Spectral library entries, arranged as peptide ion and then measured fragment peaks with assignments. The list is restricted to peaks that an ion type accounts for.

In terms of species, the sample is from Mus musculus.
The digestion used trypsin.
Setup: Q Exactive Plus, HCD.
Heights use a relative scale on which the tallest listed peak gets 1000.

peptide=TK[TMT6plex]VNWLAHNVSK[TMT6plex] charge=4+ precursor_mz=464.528
-----
    110.0713|618 immonium H
    159.0913|373 immonium W
    209.1026|245 int(AH)
    214.1180|91 int(VN)
    230.1695|1000 tag ion
    252.1083|124 int(HN)
    273.1337|113 int(NW-CO)
    301.1280|108 int(NW)
    322.1864|82 int(LAH)
    323.1455|78 int(AHN)
    376.2751|187 y_1
    407.2414|327 y_5++
    442.7596|104 y_6++
    459.3114|855 b_2
    499.3029|79 y_7++
    558.3793|161 b_3
    562.3743|317 y_3
    592.3391|82 y_8++
    649.3603|70 y_9++
    659.3920|85 y_4-NH3
    676.4164|440 y_4
    813.4744|103 y_5
    884.5126|80 y_6
-----
Assignment confidence: 99%

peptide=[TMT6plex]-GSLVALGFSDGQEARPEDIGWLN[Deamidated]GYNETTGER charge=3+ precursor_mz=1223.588
-----
    120.0807|87 immonium F
    158.0921|90 y_1-NH3
    159.0910|78 immonium W
    175.1186|423 y_1
    230.1696|306 tag ion
    287.1906|117 b_1
    342.1287|91 int(PED)
    346.2276|140 a_2
    361.1828|68 y_3
    374.2227|409 b_2
    459.3118|255 a_3
    462.2299|61 y_4
    487.3065|589 b_3
    558.3798|135 a_4
    563.2772|177 y_5
    586.3747|659 b_4
    657.4115|565 b_5
    692.3196|93 y_6
    770.4950|247 b_6
    827.5151|169 b_7
    859.4551|74 b_15++
    972.5033|58 b_17++
    974.5851|88 b_8
    1026.4452|1000 y_9
    1030.0139|353 b_18++
    1090.0037|114 y_19++
    1141.4744|93 y_10
    1176.6438|286 b_10
    1217.9185|126 precursor-NH3+++
    1247.0646|261 y_22++
    1322.1638|221 b_23++
    1497.6567|63 y_13
    1592.7299|65 y_14-H2O
    1610.7410|241 y_14
    1951.8600|59 y_17
-----
Assignment confidence: 99%